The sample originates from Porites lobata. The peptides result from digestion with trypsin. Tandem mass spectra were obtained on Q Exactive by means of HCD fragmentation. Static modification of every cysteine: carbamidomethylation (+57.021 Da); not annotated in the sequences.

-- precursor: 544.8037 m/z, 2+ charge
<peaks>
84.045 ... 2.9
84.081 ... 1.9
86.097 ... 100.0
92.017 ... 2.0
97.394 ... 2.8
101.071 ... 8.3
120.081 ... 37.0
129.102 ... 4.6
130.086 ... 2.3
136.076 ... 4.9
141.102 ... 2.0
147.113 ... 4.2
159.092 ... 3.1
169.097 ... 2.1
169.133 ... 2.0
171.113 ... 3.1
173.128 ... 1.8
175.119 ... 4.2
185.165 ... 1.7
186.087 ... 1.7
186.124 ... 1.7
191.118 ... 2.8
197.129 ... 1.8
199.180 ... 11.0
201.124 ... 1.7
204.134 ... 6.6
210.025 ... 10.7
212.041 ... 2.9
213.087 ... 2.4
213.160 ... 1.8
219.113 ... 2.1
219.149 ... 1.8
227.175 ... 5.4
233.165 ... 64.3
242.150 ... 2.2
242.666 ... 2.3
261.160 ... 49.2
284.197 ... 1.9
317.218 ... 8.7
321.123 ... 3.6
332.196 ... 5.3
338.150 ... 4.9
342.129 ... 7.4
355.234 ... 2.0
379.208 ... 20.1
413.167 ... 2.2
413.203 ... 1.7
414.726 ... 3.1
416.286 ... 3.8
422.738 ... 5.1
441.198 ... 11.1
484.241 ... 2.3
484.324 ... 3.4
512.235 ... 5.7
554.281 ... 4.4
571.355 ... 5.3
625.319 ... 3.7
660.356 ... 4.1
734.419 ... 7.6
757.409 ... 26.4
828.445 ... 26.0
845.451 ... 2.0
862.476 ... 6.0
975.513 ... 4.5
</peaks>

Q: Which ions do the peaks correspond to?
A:
147.113  y1 +K
204.134  y2 +G
317.218  y3 +I
416.286  y4 +V
660.356  y6 +DE
757.409  y7 +P
379.208  y7(2+)
828.445  y8 +A
414.726  y8(2+)
975.513  y9 +F
261.160  b2 +IF
332.196  b3 +A
129.102  y1-H2O
130.086  y1-NH3
186.124  y2-H2O
233.165  a2
141.102  int(AP-CO)
169.097  int(AP)
171.113  int(IG)
185.165  int(VI-CO)
191.118  int(FA-CO)
213.087  int(PD)
213.160  int(VI)
219.113  int(FA)
342.129  int(PDE)
413.167  int(APDE)
441.198  int(PDEV)
554.281  int(PDEVI)
84.045  immonium E-H2O
84.081  immonium K-NH3
86.097  immonium L/I
120.081  immonium F

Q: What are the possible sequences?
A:
1. IFAPDEVIGK: 99%

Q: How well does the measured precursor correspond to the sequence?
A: The calculated m/z equals 544.8030; accordingly, the error equals +1.4 ppm.